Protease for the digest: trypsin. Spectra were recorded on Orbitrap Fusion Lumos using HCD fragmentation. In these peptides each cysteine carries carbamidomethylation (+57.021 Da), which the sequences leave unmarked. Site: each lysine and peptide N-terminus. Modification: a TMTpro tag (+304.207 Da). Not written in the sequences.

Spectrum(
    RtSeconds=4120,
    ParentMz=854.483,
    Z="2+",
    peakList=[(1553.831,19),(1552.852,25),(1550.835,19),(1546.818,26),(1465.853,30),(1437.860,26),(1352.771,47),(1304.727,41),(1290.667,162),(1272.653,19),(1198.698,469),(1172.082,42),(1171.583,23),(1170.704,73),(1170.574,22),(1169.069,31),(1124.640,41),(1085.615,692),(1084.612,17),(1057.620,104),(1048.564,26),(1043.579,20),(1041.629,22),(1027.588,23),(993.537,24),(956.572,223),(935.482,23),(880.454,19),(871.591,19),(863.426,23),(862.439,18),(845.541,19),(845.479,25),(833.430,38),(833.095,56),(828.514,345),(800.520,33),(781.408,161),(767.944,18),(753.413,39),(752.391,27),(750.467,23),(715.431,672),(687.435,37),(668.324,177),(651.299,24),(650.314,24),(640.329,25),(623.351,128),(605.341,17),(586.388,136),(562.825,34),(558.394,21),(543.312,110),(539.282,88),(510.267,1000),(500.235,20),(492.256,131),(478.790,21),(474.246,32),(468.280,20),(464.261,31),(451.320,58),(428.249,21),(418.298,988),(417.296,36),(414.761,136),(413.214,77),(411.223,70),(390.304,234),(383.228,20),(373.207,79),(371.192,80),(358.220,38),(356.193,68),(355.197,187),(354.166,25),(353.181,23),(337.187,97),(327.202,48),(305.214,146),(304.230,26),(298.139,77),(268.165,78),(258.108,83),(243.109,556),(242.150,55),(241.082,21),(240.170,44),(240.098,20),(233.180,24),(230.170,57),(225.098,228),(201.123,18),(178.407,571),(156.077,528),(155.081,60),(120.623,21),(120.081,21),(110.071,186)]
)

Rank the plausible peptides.
* LPAELQELPGLSH | 0.99

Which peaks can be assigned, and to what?
156.077 -> y1, 243.109 -> y2, 356.193 -> y3, 413.214 -> y4, 510.267 -> y5, 623.351 -> y6, 752.391 -> y7, 880.454 -> y8, 993.537 -> y9, 1290.667 -> y12, 418.298 -> b1, 586.388 -> b3, 715.431 -> b4, 828.514 -> b5, 956.572 -> b6, 1085.615 -> b7, 1198.698 -> b8, 1352.771 -> b10, 1465.853 -> b11, 225.098 -> y2-H2O, 492.256 -> y5-H2O, 605.341 -> y6-H2O, 862.439 -> y8-H2O, 863.426 -> y8-NH3, 1272.653 -> y12-H2O, 390.304 -> a1, 558.394 -> a3, 687.435 -> a4, 800.520 -> a5, 1057.620 -> a7, 1170.704 -> a8, 1437.860 -> a11, 845.479 -> prec-H2O++, 155.081 -> internal-PG, 201.123 -> internal-LS, 240.098 -> internal-QE-H2O, 242.150 -> internal-LQ, 258.108 -> internal-QE, 268.165 -> internal-LPG, 298.139 -> internal-PAE, 353.181 -> internal-ELQ-H2O, 355.197 -> internal-PGLS, 371.192 -> internal-ELQ, 411.223 -> internal-PAEL, 500.235 -> internal-ELQE, 539.282 -> internal-PAELQ, 668.324 -> internal-PAELQE, 110.071 -> imm. H, 305.214 -> tag ion

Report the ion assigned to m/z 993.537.
m/z 993.537 is assigned as y9, that is, the last 9 residues (LQELPGLSH), charge 1+.

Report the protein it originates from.
DNA repair nuclease/redox regulator APEX1 (APEX1, P27695), residues 104 to 116.